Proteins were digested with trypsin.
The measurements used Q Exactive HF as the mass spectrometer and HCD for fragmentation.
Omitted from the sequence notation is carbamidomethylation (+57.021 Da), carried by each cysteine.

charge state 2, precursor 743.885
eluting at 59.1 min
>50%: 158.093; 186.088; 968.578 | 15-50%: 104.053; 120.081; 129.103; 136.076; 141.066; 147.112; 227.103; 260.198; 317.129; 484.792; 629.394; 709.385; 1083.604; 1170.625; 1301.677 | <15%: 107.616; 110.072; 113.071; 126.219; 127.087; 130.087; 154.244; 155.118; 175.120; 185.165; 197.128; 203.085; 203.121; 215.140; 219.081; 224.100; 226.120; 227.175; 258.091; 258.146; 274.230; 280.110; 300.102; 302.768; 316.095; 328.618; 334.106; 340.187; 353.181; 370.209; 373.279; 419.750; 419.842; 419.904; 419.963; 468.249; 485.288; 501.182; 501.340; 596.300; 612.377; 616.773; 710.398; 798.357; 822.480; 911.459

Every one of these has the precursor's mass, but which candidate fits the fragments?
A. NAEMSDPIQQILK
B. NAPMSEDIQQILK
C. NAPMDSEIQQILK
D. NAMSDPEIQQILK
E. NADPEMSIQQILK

D = NAMSDPEIQQILK. Compare the matched b and y ions: 7 for A, 7 for B, 7 for C, 12 for D and 7 for E.

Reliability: 99%
Peak annotations:
- y8, 968.58
- a2, 158.09
- b2, 186.09
- b3, 317.13
- M immonium, 104.05
- y10, 1170.63
- y5, 629.39
- y1, 147.11
- y8++, 484.79
- int(PEIQQI), 709.39
- y11, 1301.68
- y1-H2O, 129.10
- int(PE), 227.10
- y9, 1083.60
- y2, 260.20
- b3-NH3, 300.10
- y4, 501.34
- int(PEIQQ), 596.30
- y1-NH3, 130.09
- int(MSD), 334.11
- y5-NH3, 612.38
- int(MS), 219.08
- int(IQQ), 370.21
- int(PEIQ), 468.25
- int(PEI), 340.19
- y3, 373.28
- int(AM), 203.09
- int(IL), 227.18
- b5-H2O, 501.18
- int(MSD-H2O), 316.10